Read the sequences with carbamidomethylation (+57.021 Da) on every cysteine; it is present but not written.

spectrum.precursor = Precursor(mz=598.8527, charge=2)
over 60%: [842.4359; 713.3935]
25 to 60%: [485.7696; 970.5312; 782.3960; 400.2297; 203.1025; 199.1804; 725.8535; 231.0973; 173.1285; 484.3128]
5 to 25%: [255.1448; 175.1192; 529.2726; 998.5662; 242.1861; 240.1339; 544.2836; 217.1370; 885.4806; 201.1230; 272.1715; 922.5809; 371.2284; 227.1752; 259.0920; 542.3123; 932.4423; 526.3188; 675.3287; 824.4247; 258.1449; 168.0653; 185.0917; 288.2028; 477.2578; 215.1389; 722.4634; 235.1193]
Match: ILKEIAEGAPR
Reliability: 99%
PTMs: none
Calculated mass: 1195.6925 Da
Intensity explained: 61%
Bonds covered: 8 of 10
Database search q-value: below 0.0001
Protein: aminomethyltransferase (gcvT, Q5LLH0)
Protein positions: 271-281
Neutral mass: 1195.691 Da
Order taken from the database: I5-A6, G8-A9
Fragment assignments: y8 842.4359, y7 713.3935, y9^2 485.7696, y9 970.5312, y4 400.2297, a2 199.1804, b4 484.3128, y2-NH3 255.1448, y1 175.1192, y5 529.2726, LK internal 242.1861, KE-H2O internal 240.1339, y2 272.1715, LKE internal 371.2284, b2 227.1752, y10^2 542.3123, y8-H2O 824.4247, KE internal 258.1449, y9-NH3^2 477.2578

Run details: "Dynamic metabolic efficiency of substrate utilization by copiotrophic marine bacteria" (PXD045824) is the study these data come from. Organisms in this study: Alteromonas macleodii and Ruegeria pomeroyi DSS-3. Recorded for this sample: strain: DSS-3; material: cells; medium: glucose + acetate. Digested with trypsin. Run on Orbitrap Fusion.